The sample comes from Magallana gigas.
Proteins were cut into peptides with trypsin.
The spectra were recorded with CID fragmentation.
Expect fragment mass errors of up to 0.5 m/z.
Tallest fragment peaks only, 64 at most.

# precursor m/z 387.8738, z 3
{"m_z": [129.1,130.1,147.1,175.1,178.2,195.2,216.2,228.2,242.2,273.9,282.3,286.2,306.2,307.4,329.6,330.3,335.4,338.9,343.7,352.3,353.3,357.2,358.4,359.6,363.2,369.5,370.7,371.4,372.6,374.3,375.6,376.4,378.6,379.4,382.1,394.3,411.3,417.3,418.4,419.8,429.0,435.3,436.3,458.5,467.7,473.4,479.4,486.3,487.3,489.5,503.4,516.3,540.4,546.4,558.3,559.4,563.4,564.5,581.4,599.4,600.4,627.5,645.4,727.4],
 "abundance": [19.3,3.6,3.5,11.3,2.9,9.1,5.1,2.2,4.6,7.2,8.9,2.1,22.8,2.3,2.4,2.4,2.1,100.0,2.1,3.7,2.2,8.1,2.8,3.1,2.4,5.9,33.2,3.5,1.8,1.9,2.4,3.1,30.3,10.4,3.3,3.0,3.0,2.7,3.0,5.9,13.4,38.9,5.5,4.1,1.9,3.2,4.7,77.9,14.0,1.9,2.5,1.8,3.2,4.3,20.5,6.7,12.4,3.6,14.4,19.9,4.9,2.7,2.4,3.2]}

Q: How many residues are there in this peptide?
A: Residue count: 9.

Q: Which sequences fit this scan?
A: AREEIKEMR
Posterior probability: 99%

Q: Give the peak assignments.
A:
175.1: y1+
228.2: b2+
282.3: y4++
306.2: y2+
338.9: y5++
357.2: b3+
358.4: b3+ 13C
417.3: y3-H2O+
429.0: b7++
435.3: y3+
436.3: y3+ 13C
486.3: b4+
487.3: b4+ 13C
563.4: y4+
564.5: y4+ 13C
581.4: b5-H2O+
599.4: b5+
600.4: b5+ 13C
727.4: b6+